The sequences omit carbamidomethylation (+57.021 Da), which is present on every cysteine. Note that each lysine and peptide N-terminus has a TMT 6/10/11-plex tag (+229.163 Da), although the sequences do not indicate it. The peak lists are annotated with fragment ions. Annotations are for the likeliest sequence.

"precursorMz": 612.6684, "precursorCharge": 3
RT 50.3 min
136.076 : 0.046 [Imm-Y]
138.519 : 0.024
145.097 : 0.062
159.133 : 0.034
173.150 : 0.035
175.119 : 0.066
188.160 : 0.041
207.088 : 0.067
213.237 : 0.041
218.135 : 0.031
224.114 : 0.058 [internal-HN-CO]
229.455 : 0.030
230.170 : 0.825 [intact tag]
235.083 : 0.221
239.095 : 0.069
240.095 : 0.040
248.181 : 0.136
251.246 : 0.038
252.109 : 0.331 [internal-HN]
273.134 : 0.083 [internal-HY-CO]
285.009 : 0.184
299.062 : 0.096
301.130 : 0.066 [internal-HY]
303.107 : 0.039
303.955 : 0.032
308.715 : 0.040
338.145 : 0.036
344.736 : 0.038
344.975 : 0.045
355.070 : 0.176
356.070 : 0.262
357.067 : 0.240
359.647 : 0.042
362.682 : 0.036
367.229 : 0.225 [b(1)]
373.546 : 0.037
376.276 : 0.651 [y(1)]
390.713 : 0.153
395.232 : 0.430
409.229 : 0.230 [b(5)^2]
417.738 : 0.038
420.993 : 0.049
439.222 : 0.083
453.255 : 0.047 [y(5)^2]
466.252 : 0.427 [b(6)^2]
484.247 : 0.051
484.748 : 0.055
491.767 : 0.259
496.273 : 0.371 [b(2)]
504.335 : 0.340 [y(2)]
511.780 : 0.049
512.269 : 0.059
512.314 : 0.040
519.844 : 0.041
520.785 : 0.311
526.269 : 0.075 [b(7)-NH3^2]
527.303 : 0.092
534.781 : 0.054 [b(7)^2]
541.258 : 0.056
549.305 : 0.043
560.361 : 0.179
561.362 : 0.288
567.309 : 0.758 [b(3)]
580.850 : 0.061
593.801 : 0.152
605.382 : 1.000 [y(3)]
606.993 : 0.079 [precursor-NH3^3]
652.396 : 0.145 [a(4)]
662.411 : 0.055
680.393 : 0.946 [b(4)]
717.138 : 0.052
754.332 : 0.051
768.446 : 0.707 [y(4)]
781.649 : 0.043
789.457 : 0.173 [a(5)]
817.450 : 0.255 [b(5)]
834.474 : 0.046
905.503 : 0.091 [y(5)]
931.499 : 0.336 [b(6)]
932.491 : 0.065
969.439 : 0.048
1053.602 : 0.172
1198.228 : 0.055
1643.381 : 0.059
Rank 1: HEALHNHYTQK
P(correct): 99%
Formula: C76[13C]8H128N22[15N]2O22
Monoisotopic mass: 1834.9844 Da
Precursor error: -0.6 ppm
Bond coverage: 10 of 10
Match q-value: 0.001
Termini: one end was not made by the enzyme
Order not fixed by the main ion series: none

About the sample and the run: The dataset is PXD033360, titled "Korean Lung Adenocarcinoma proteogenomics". The sample was prepared from Homo sapiens. Sample details: material: lung tissue; clinical group: never-smoker lung adenocarcinoma without EGFR or ALK alteration; extract: tryptic peptides, high-pH reversed-phase fraction, global proteome; fraction: 12. The digesting enzyme was trypsin. These are HCD spectra acquired on Q Exactive.